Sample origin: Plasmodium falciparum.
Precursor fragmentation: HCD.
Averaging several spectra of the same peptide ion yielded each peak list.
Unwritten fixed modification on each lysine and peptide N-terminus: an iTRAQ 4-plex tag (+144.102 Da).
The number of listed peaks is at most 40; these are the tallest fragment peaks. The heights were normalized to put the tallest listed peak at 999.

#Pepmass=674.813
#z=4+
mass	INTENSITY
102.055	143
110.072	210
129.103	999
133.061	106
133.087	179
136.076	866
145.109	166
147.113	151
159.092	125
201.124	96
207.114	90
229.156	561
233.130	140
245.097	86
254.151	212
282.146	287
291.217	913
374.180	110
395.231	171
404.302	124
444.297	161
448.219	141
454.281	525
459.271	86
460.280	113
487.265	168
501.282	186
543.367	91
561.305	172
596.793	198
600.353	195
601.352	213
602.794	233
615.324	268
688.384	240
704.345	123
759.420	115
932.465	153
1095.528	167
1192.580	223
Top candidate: DNIQPM(ox)WEDPANSGGGHFEYK, probability 0.60; DNIQPMW(ox)EDPANSGGGHFEYK, probability 0.25
Too few site-determining ions to place the modification firmly.
Marked peaks (best match): {"y1": 291.217, "imm Y": 136.076, "y2": 454.281, "b4": 615.324, "imm H": 110.072, "b3": 487.265, "whole tag": 145.109, "imm E": 102.055, "imm W": 159.092, "y12^2": 704.345, "b2": 374.180, "a3": 459.271}